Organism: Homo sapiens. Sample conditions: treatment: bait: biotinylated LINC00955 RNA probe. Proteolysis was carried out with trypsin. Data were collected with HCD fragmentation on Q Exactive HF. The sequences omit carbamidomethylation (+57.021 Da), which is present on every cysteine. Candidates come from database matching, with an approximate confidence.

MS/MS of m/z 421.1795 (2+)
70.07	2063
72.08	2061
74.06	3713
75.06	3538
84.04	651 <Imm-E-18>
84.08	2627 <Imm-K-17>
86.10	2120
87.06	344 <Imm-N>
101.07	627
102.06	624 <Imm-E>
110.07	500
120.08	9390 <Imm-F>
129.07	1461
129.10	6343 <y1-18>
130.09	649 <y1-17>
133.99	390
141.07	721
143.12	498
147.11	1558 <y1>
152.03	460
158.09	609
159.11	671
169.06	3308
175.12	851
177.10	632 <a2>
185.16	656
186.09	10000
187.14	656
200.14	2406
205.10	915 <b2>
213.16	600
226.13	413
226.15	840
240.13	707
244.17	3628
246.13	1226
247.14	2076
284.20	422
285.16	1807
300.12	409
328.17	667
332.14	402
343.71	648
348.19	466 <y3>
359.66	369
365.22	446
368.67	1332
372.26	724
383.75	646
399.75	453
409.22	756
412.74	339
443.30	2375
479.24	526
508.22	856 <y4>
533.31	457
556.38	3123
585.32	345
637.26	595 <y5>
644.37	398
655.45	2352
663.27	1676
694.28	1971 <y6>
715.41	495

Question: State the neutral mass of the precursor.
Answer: It comes to 840.344 Da, via (m/z − 1.00728) × 2.

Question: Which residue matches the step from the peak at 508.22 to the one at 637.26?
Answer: The gap comes to 129.04. The residue that fits is glutamate (E), residue mass 129.04.

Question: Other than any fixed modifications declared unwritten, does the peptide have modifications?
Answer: No modifications to list.

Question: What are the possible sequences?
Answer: FGECSNK (0.99)

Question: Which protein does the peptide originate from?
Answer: Cleavage and polyadenylation specificity factor subunit 4 (CPSF4, O95639), residues 102 to 108.

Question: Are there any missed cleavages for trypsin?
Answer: No site was missed.

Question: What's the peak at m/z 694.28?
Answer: Identity of m/z 694.28: y6 - the last 6 residues (GECSNK), charge 1+.